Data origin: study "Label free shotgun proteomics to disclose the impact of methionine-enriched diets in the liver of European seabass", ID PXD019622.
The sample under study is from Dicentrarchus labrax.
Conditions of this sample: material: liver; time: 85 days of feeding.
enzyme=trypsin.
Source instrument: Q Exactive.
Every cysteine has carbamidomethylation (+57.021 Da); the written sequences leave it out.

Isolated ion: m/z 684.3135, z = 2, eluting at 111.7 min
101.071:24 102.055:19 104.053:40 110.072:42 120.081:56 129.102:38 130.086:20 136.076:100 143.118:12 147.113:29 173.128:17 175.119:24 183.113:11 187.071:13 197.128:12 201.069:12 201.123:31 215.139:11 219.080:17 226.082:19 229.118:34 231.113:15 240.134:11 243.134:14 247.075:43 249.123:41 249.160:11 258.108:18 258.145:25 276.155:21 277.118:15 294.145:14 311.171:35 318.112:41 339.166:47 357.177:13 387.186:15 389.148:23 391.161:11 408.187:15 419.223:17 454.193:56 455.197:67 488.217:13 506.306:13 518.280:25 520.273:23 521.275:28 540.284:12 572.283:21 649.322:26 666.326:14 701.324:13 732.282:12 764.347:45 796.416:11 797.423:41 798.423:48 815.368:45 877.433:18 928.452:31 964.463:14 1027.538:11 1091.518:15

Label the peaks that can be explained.
- y(1), 175.119
- y(4), 572.283
- y(5), 701.324
- y(6), 815.368
- y(6)++, 408.187
- y(7), 928.452
- y(8), 1091.518
- b(2), 277.118
- a(1), 102.055
- a(2), 249.123
- internal LNE-H2O, 339.166
- internal LNE, 357.177
- immonium F, 120.081
- immonium Y, 136.076

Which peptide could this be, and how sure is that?
EFYLNEYFSR
Estimated probability: 90%

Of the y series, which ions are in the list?
y1, y4, y5, y6, y7 and y8.